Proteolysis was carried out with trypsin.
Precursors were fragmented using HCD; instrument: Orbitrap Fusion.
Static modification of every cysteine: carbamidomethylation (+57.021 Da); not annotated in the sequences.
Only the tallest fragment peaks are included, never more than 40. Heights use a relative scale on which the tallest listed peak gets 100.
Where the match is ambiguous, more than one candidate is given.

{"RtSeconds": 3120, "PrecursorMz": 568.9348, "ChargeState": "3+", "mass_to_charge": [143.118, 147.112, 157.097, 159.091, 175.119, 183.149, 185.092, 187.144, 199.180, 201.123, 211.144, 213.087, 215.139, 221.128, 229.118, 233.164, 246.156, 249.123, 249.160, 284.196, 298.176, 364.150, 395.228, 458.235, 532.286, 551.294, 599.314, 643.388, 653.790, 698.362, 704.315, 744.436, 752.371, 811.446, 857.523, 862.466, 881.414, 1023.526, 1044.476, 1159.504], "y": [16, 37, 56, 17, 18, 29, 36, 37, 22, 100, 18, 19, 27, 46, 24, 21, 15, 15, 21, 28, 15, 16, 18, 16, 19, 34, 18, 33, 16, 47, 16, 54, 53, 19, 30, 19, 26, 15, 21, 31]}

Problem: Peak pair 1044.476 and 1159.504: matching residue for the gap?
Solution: Subtraction gives 115.028, which matches the residue mass of aspartate (D) (115.027).

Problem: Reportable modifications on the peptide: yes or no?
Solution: None.

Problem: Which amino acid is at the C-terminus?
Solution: K, lysine.

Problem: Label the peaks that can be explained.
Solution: 147.112 -> y1 | 395.228 -> y3 | 532.286 -> y4 | 752.371 -> y6 | 881.414 -> y7 | 1044.476 -> y8 | 1159.504 -> y9 | 653.790 -> y10^2 | 704.315 -> y11^2 | 185.092 -> b2 | 298.176 -> b3 | 157.097 -> a2 | 364.150 -> TFD internal

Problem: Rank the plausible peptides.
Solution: SPLTFDYEGYHFTK
Est. probability: 99%